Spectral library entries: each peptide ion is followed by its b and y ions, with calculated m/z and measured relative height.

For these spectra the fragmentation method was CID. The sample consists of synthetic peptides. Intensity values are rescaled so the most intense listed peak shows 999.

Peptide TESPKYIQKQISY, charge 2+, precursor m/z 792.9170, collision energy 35
231.098 40 b_2+
269.113 60 y_2+
318.130 60 b_3+
382.197 40 y_3+
415.182 10 b_4+
440.250 20 y_7++
474.245 30 b_8++
510.256 90 y_4+
521.782 30 y_8++
538.293 20 b_9++
543.277 350 b_5+
585.830 100 y_9++
602.322 220 b_10++
634.356 470 y_10++
638.351 260 y_5+
658.864 689 b_11++
677.872 999 y_11++
702.380 430 b_12++
706.341 150 b_6+
742.393 50 y_12++
766.409 190 y_6+
819.425 250 b_7+
879.493 160 y_7+
947.483 380 b_8+
1042.557 170 y_8+
1075.578 360 b_9+
1170.652 40 y_9+
1203.637 120 b_10+
1267.704 110 y_10+
1316.721 50 b_11+
1354.737 50 y_11+

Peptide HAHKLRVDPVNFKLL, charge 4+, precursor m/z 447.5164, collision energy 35
317.700 56 y_5++
319.851 647 b_8+++
352.202 141 b_9+++
373.281 28 y_3+
385.224 999 b_10+++
415.760 28 y_7++
423.239 267 b_11+++
438.603 28 y_11+++
472.262 14 b_12+++
479.272 98 b_8++
481.301 14 y_12+++
514.960 14 b_13+++
520.349 84 y_4+
527.799 169 b_9++
552.655 70 b_14+++
577.333 169 b_10++
634.392 591 y_5+
830.513 70 y_7+

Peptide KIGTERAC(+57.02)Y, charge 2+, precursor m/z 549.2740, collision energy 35
242.186 50 b_2+
299.208 10 b_3+
400.255 20 b_4+
485.227 40 y_8++
529.298 40 b_5+
569.250 190 y_4+
698.293 130 y_5+
799.340 70 y_6+
856.362 999 y_7+
969.446 480 y_8+

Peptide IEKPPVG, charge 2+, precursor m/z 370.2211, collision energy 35
175.108 20 y_2+
243.134 430 b_2+
272.160 30 y_3+
283.171 30 b_5++
313.679 60 y_6++
332.705 230 b_6++
497.308 999 y_5+
626.351 360 y_6+
664.403 10 b_6+

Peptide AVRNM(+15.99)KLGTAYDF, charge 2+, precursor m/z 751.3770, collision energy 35
327.214 30 b_3+
358.697 10 b_6++
444.177 40 y_3+
457.735 30 y_8++
494.274 20 b_9++
515.214 60 y_4+
529.792 50 b_10++
531.252 30 y_9++
588.292 100 b_5+
611.324 70 b_11++
616.261 50 y_5+
666.324 40 y_11++
668.838 999 b_12++
673.283 50 y_6+
716.387 110 b_6+
786.367 20 y_7+
829.471 140 b_7+
886.493 40 b_8+
914.462 30 y_8+
987.540 30 b_9+
1058.578 60 b_10+
1175.540 20 y_10+

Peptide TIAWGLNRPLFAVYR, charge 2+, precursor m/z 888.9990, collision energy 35
286.176 18 b_3+
338.182 35 y_2+
433.250 18 y_7++
437.251 70 y_3+
456.756 35 b_8++
472.255 53 b_4+
508.288 158 y_4+
511.301 53 y_8++
529.277 70 b_5+
568.322 35 y_9++
624.864 88 y_10++
635.359 53 b_11++
642.361 35 b_6+
653.375 105 y_11++
655.356 140 y_5+
670.877 70 b_12++
720.411 105 b_13++
746.415 105 y_12++
756.404 123 b_7+
768.440 35 y_6+
781.933 158 y_13++
801.943 18 b_14++
838.475 140 y_14++
865.493 999 y_7+
912.505 210 b_8+
1021.594 70 y_8+
1122.642 88 b_10+
1135.637 18 y_9+
1248.721 35 y_10+
1269.710 123 b_11+
1340.747 140 b_12+
1439.816 245 b_13+
1602.879 315 b_14+

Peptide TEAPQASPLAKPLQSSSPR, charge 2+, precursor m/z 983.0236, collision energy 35
302.135 20 b_3+
359.204 20 y_3+
446.236 20 y_4+
500.283 20 y_9++
527.246 40 b_5+
533.268 60 y_5+
596.322 20 b_12++
598.283 50 b_6+
640.870 40 y_12++
661.326 50 y_6+
684.386 60 y_13++
685.315 60 b_7+
719.904 60 y_14++
774.410 30 y_7+
782.368 30 b_8+
783.934 30 y_15++
803.925 40 b_16++
832.460 859 y_16++
867.979 669 y_17++
871.463 999 y_8+
895.452 60 b_9+
932.500 10 y_18++
966.489 170 b_10+
999.558 300 y_9+
1070.595 170 y_10+
1094.584 40 b_11+
1183.679 20 y_11+
1280.732 859 y_12+
1304.721 10 b_13+
1367.764 340 y_13+
1432.779 30 b_14+
1438.801 110 y_14+
1519.812 10 b_15+
1606.844 10 b_16+
1663.913 30 y_16+
1693.875 10 b_17+

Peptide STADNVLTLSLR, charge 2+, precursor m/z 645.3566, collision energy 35
288.203 110 y_2+
375.235 599 y_3+
488.319 290 y_4+
489.194 70 b_5+
551.317 90 y_10++
588.262 270 b_6+
589.367 500 y_5+
601.841 30 y_11++
701.346 80 b_7+
702.451 999 y_6+
801.519 120 y_7+
802.394 80 b_8+
915.562 210 y_8+
1002.510 30 b_10+
1030.589 110 y_9+
1101.626 120 y_10+
1115.594 10 b_11+

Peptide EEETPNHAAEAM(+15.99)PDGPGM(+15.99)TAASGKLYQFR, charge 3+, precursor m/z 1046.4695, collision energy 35
450.246 24 y_3+
570.812 24 y_10++
613.309 72 y_4+
621.336 24 y_11++
726.393 84 y_5+
769.807 120 b_14++
771.890 36 y_14++
800.401 999 y_15++
837.337 36 b_7+
854.488 24 y_6+
857.914 12 y_16++
875.355 72 b_17++
906.441 373 y_17++
908.374 60 b_8+
911.510 84 y_7+
948.872 60 b_18++
979.412 48 b_9+
998.542 289 y_8+
999.396 108 b_19++
1015.477 132 y_19++
1034.915 193 b_20++
1069.579 96 y_9+
1070.433 84 b_21++
1079.998 48 y_20++
1108.454 48 b_10+
1115.517 24 y_21++
1140.616 60 y_10+
1142.460 36 b_23++
1179.491 48 b_11+
1219.565 24 y_23++
1241.664 60 y_11+
1263.050 48 b_25++
1325.113 24 y_25++
1326.527 169 b_12+
1344.581 24 b_26++
1538.606 169 b_14+
1599.795 12 y_15+

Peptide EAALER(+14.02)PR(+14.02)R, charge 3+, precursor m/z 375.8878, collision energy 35
173.121 80 y_2++
175.119 40 y_1+
201.087 70 b_2+
221.648 30 y_3++
272.124 20 b_3+
306.706 480 y_4++
345.236 30 y_2+
385.208 20 b_4+
427.770 230 y_6++
442.288 30 y_3+
463.288 999 y_7++
476.272 80 b_8++
498.807 140 y_8++
514.251 30 b_5+

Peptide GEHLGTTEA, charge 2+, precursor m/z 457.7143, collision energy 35
187.071 20 b_2+
219.098 70 y_2+
320.145 70 y_3+
324.130 50 b_3+
348.669 40 b_7++
413.190 999 b_8++
421.193 40 y_4+
429.204 10 y_8++
437.214 60 b_4+
478.214 30 y_5+
494.236 30 b_5+
591.298 50 y_6+
595.283 130 b_6+
696.331 230 b_7+
728.357 10 y_7+
825.374 230 b_8+